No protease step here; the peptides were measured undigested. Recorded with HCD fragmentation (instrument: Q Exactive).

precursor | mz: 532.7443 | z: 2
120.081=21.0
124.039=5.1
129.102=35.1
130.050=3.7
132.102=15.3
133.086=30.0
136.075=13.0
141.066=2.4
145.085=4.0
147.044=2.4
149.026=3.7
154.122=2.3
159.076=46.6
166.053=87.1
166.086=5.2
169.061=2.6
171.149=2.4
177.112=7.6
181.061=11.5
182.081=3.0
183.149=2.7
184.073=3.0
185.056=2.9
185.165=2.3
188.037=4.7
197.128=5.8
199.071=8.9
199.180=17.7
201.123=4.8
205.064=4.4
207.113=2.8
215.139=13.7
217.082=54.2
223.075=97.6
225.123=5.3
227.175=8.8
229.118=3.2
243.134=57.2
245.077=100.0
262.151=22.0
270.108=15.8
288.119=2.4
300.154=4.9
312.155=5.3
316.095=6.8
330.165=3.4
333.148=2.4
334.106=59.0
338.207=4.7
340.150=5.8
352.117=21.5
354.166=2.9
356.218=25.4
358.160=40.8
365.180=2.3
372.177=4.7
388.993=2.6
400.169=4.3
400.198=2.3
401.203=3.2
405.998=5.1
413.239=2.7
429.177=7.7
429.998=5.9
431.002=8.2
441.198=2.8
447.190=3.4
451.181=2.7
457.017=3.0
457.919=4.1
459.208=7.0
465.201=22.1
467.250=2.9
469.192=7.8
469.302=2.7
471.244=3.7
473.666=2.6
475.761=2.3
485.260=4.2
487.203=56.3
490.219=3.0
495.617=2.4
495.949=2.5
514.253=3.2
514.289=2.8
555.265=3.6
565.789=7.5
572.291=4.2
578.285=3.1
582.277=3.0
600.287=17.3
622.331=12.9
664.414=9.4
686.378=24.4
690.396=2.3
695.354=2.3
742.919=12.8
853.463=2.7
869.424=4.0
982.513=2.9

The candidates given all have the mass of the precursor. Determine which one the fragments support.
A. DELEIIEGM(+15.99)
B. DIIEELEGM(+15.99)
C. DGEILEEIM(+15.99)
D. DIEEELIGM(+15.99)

A, peptide DELEIIEGM(+15.99).

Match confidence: 99%
Matched peaks: 159.076 = y2-CH4SO+; 166.053 = y1+; 199.180 = internal II-CO; 205.064 = y2-H2O+; 215.139 = internal EL-CO; 217.082 = a2+; 223.075 = y2+; 225.123 = internal EL-H2O; 227.175 = internal II; 243.134 = internal EL; 245.077 = b2+; 288.119 = y3-CH4SO+; 300.154 = internal IEG; 330.165 = a3+; 334.106 = y3-H2O+; 338.207 = internal LEI-H2O; 340.150 = b3-H2O+; 352.117 = y3+; 354.166 = internal ELE-H2O; 356.218 = internal LEI; 358.160 = b3+; 372.177 = internal ELE; 401.203 = y4-CH4SO+; 413.239 = internal IIEG; 447.190 = y4-H2O+; 459.208 = a4+; 465.201 = y4+; 469.192 = b4-H2O+; 469.302 = internal LEII; 485.260 = internal ELEI; 487.203 = b4+; 514.289 = y5-CH4SO+; 572.291 = a5+; 578.285 = y5+; 582.277 = b5-H2O+; 600.287 = b5+; 695.354 = b6-H2O+